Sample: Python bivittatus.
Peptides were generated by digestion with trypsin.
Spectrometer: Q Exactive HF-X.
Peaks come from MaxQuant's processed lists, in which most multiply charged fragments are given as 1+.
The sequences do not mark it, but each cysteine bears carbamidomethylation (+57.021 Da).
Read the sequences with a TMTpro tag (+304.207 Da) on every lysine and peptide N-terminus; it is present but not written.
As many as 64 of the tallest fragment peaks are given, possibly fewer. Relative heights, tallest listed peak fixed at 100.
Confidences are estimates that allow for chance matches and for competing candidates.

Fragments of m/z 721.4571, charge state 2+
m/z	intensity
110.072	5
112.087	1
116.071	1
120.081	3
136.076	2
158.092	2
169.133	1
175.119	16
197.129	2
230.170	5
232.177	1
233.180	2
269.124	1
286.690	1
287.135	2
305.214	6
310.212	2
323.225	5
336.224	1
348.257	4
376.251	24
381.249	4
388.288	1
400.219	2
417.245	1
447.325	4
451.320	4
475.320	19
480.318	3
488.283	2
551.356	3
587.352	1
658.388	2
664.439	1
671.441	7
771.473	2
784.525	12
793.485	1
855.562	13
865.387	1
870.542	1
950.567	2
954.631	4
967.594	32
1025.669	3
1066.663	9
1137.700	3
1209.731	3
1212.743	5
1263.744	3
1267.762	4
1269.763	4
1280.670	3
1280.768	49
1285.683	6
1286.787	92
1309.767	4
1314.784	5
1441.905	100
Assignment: AVPVLAVALER [0.99]
Monoisotopic mass: 1440.8989 Da | Explained intensity: 56% | Cleavages seen: 9 of 10 | Protein match: Caspase-14 (CASP14, A0A9F2R169) | Position in protein: 67-77 | Stretches of unproven order: L9-E10
Annotated peaks:
175.119 y(1)
417.245 y(3)
488.283 y(4)
587.352 y(5)
658.388 y(6)
771.473 y(7)
870.542 y(8)
967.594 y(9)
1066.663 y(10)
376.251 b(1)
475.320 b(2)
671.441 b(4)
784.525 b(5)
855.562 b(6)
954.631 b(7)
1025.669 b(8)
158.092 y(1)-NH3
287.135 y(2)-NH3
400.219 y(3)-NH3
950.567 y(9)-NH3
348.257 a(1)
447.325 a(2)
1441.905 p
310.212 int PVL
381.249 int PVLA
480.318 int PVLAV
551.356 int PVLAVA
112.087 imm R-NH3
305.214 whole tag